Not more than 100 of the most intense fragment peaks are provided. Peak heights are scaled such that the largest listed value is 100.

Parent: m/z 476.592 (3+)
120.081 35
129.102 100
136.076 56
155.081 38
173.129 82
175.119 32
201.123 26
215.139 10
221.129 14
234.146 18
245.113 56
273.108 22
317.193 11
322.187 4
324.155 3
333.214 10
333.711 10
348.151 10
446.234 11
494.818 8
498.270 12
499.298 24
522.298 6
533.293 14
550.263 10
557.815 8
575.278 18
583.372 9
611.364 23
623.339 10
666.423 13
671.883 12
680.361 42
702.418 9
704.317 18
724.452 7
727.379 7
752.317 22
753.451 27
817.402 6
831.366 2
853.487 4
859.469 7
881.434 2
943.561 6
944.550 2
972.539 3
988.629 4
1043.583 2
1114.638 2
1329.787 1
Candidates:
- GRVQGLLEEEAAR (secure, 99%)
Theoretical neutral mass: 1426.7528 Da | Intensity explained: 18% | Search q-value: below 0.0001 | Taxon: Mus musculus | Observed mass: 1426.754 Da | Order not fixed by the main ion series: G1-Q4
Labelled peaks:
  175.119 y1
  221.129 b4++
  317.193 y3
  446.234 y4
  498.270 b5
  575.278 y5
  611.364 b6
  704.317 y6
  724.452 b7
  817.402 y7
  853.487 b8

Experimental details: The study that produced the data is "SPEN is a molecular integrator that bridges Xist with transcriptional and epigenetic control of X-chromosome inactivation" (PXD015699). Sample from Mus musculus. Protease for the digest: trypsin. Instrument: Q Exactive HF-X (fragmentation by HCD).